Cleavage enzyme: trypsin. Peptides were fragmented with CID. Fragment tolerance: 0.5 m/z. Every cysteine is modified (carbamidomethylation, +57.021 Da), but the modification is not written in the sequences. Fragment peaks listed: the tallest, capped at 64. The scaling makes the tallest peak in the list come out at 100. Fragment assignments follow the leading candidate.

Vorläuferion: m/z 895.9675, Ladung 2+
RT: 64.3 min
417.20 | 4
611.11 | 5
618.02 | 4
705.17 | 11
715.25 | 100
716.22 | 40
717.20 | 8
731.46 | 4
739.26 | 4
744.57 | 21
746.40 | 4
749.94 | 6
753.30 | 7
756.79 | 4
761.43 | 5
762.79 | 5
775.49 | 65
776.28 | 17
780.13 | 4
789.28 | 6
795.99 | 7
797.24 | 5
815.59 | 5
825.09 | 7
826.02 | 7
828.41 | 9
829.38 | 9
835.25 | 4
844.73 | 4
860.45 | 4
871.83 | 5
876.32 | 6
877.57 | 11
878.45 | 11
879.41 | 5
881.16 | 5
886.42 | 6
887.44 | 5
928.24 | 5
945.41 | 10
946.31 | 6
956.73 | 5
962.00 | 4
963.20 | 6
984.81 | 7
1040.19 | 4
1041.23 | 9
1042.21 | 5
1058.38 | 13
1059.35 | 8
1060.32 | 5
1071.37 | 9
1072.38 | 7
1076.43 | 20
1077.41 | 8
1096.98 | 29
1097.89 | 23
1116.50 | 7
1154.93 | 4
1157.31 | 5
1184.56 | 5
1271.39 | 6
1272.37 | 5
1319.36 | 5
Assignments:
y6 715.25
y7 +I 828.41
y9 +DQ 1071.37
y10 +L 1184.56
b8 835.25
b10 +QI 1076.43
b9-18 945.41
b10-18 1058.38
y6 iso1 716.22
y9 iso1 1072.38
b10 iso1 1077.41
Best match: LSVGYSLDQIPNDITR
Confidence in the match: 99%
PTMs: none
Molecular formula: C78H127N21O27
Theoretical neutral mass: 1789.9210 Da
Intensity explained: 34%
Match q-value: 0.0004
Residues whose order the peaks leave open: L1-S6, P11-R16